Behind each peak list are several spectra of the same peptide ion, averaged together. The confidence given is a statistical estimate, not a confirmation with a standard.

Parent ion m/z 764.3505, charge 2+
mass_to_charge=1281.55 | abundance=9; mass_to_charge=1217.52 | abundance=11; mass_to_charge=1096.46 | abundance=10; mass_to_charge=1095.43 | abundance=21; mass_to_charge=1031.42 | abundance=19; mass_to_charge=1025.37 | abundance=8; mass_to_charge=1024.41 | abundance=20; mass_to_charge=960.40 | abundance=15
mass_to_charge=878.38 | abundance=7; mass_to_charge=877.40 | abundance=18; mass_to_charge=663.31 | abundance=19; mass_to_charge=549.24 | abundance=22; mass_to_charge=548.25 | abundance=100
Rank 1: FVWAM(ox)DVDPEFR
Chance of being right: 99%
Formula: C71H98N16O20S
Identified fragments:
548.25,y4
549.24,y4 isotope
1095.43,y9
1024.41,y8
663.31,y5
877.40,y7
1096.46,y9 isotope
1281.55,y10
1025.37,y8 isotope
878.38,y7 isotope

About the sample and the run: Species sampled: Zea mays. Fragmentation was done with HCD. Fragment tolerance: 0.5 m/z.